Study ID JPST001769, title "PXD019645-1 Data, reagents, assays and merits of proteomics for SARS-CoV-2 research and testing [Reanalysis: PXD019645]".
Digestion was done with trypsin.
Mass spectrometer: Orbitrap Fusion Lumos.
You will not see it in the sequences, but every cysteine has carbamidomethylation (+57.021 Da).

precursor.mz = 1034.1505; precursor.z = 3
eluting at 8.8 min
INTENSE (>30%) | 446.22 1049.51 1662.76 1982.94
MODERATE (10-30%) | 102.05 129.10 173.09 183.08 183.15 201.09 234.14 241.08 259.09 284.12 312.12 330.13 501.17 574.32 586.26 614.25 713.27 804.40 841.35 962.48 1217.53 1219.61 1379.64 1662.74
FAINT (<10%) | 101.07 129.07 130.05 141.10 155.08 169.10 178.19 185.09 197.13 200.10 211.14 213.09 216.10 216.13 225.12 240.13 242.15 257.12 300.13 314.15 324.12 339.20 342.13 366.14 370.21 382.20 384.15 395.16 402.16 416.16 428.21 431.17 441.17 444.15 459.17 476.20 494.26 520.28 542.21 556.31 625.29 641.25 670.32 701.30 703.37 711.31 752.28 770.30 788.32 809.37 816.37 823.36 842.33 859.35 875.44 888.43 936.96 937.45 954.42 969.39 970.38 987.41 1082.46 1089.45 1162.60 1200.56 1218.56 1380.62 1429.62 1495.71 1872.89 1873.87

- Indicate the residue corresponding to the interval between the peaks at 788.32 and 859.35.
  A residue mass of 71.04, that of alanine (A), matches the observed gap of 71.03.

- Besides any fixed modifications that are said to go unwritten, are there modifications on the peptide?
  No, none.

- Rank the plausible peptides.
  EAEETNGGAQIQPLPADCGISSATEKPDSK, secure

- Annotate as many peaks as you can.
  101.07: immonium Q
102.05: a1+
129.07: internal GA
129.10: y1-H2O+
141.10: internal PA-CO
169.10: internal PA
173.09: a2+
183.08: b2-H2O+
183.15: internal PL-CO
185.09: internal PD-CO
200.10: internal AQ
201.09: b2+
211.14: internal PL
213.09: internal PD
216.10: internal TN
216.13: y2-H2O+
234.14: y2+
241.08: internal EE-H2O
242.15: internal QI
257.12: internal GAQ
259.09: internal EE
284.12: internal PAD
312.12: b3-H2O+
314.15: internal GGAQ
330.13: b3+
339.20: internal IQP
370.21: internal QIQ
402.16: internal ETNG
428.21: y4-H2O+
441.17: b4-H2O+
444.15: internal PADC
446.22: y4+
459.17: b4+
494.26: internal PLPAD
501.17: internal PADCG
542.21: b5-H2O+
556.31: y5-H2O+
574.32: y5+
703.37: y6+
713.27: b7-H2O+
770.30: b8-H2O+
788.32: b8+
804.40: y7+
823.36: y16-NH3++
841.35: b9-H2O+
842.33: b9-NH3+
859.35: b9+
875.44: y8+
888.43: y17++
936.96: y18++
962.48: y9+
969.39: b10-H2O+
970.38: b10-NH3+
987.41: b10+
1049.51: y10+
1082.46: b11-H2O+
1162.60: y11+
1219.61: y12+
1379.64: y13+
1662.76: y16+
1872.89: y18+
1982.94: y19-H2O+